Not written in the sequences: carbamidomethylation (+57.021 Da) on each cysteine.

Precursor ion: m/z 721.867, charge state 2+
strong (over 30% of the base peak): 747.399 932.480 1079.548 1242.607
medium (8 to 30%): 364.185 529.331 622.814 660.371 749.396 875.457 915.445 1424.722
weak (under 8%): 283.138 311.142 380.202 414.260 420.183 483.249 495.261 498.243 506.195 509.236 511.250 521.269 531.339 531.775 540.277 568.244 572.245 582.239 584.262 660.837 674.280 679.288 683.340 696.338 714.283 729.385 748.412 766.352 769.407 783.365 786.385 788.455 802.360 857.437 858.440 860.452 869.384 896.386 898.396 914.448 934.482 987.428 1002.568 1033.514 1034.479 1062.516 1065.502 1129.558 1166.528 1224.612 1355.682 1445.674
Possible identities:
- SLYFGQSMPATIK | 99%
Molecular formula: C66H103N15O19S | Theoretical neutral mass: 1441.7275 Da | Intensity explained: 74% | Cleavages seen: 8 of 12 | Protein match: Aminomethyltransferase (PDIGIT_LOCUS7318, A0A9W4UDL8) | Location: 285-297 | Protein's organism: Periconia digitata | Order not fixed by the main ion series: P9-K13
Marked peaks:
ion	m/z
b3	364.185
internal FGQS	420.183
b4	511.250
y5	529.331
y10(2+)	540.277
y6	660.371
b6	696.338
y7-H2O	729.385
y7	747.399
b7	783.365
y8-H2O	857.437
y8-NH3	858.440
y8	875.457
b8-H2O	896.386
y9-NH3	915.445
y9	932.480
y10-NH3	1062.516
y10	1079.548
y11-H2O	1224.612
y11	1242.607
y12	1355.682

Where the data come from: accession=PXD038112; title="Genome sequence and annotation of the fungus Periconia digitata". The sample was obtained from Periconia digitata. Conditions of this sample: strain: Y3 (CNCM I-4278); material: mycelium. Proteolytic enzyme: trypsin. Instrument: timsTOF Pro.